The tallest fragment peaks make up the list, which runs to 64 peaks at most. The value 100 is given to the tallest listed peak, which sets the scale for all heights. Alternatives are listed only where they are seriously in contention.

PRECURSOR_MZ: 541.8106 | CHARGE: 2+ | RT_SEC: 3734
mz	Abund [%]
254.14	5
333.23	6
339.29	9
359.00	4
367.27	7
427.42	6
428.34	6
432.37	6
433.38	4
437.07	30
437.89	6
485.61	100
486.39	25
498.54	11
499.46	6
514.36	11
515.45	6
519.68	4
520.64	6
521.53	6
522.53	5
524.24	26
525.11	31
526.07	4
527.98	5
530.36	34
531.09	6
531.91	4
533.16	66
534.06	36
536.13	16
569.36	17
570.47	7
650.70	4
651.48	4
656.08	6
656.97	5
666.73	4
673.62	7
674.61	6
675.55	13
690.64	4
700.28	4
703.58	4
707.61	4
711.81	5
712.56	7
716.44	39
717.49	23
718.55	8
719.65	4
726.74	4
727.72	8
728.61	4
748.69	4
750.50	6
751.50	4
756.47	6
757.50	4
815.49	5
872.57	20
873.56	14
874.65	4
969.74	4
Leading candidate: LPGVFHVSAR
Estimated probability: 0.99
Lower-ranked matches: none
Modifications: none; Calculated monoisotopic mass: 1081.6033 Da; Precursor mass error: +3.1 ppm; Cleavages seen: 7 of 9; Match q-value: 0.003; Organism: Clostridioides difficile; Specificity: one end was not made by the enzyme; Residues the ladder does not order: S8-R10
Fragment annotation: 333.23 = y3 | 339.29 = a4 | 367.27 = b4 | 432.37 = y4 | 437.07 = y8^2 | 485.61 = y9^2 | 514.36 = b5 | 533.16 = p-H2O^2 | 569.36 = y5 | 570.47 = y5 iso1 | 651.48 = b6 | 716.44 = y6 | 717.49 = y6 iso1 | 750.50 = b7 | 815.49 = y7 | 872.57 = y8 | 873.56 = y8 iso1

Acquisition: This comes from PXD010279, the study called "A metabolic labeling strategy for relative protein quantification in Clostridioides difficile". Sample origin: Clostridioides difficile 630. Sample conditions: strain: 630Δerm; material: cells; extract: cytosolic protein fraction; medium: brain heart infusion (BHI) complex medium; time: late exponential phase; internal standard: 15N-labelled cells grown on 15N-CDCM. Protease used: trypsin. Fragmentation by CID; spectra measured on LTQ Orbitrap Velos. Fragment masses are of low resolution, good to about 0.5 m/z.